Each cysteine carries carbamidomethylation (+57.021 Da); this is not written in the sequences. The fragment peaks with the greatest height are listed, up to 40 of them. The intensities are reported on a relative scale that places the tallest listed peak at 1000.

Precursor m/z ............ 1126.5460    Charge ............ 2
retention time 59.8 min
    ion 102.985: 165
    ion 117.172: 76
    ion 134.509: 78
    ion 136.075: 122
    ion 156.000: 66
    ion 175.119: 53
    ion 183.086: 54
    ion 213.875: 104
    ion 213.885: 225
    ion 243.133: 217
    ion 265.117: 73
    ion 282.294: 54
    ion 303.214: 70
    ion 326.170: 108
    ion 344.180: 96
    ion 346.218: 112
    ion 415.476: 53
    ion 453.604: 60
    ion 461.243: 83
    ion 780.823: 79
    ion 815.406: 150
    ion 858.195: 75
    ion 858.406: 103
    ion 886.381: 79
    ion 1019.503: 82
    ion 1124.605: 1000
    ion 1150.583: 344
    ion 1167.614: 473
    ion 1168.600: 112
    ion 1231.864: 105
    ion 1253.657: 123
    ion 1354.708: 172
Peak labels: none
Assignment: none found
Measured neutral mass: 2251.077 Da

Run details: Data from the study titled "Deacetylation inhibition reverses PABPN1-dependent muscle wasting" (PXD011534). Origin (species): Mus musculus. The study asks how reduced PABPN1 levels cause muscle wasting by comparing proteome and acetylome of mouse muscles expressing shRNA against PABPN1 with control muscles. Acetylated peptides were enriched with anti-acetyl-lysine beads and analysed alongside total proteomes. Sample details: genotype: PABPN1 knockdown (shRNA); extract: acetyl-lysine peptide enrichment. The peptides come from proteins digested with trypsin. Instrument for these spectra: Q Exactive.